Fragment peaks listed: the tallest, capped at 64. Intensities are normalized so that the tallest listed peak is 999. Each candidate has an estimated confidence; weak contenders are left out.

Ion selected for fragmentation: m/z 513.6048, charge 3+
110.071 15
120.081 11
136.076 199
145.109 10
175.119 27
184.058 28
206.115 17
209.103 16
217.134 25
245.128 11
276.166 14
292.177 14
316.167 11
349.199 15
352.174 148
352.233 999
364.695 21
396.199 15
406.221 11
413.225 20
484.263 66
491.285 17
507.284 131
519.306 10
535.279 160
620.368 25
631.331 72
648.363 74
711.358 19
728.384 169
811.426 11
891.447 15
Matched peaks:
ion	m/z
y1 +R	175.12
y2 +T	276.17
y3 +H	413.23
y4 +A	484.26
y5 +F	631.33
y5^2	316.17
y6 +P	728.38
y6^2	364.70
y7 +Y	891.45
b1 +(itraq4)-F	292.18
b2 +G	349.20
b3 +W	535.28
b4 +I	648.36
b5 +Y	811.43
y3-NH3	396.20
y6-NH3	711.36
a3	507.28
a4	620.37
internal-AH	209.10
internal-PF-CO	217.13
internal-PF	245.13
H immonium	110.07
F immonium	120.08
Y immonium	136.08
cleaved tag	145.11
Top hit: (itraq4)-FGWIYPFAHTR
Confidence: 0.99
Mods: an iTRAQ 4-plex tag on the N-terminus; Chemical formula: C74[13C]3H103N18[15N]O15; Calculated mass: 1537.7952 Da; Bonds covered: 10 of 10; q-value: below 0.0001; Organism: Mus musculus; Observed mass: 1537.793 Da; Residues the ladder does not order: none

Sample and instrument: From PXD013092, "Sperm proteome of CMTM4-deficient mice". Sample source (organism): Mus musculus. Proteins were digested with trypsin. Measured on Q Exactive.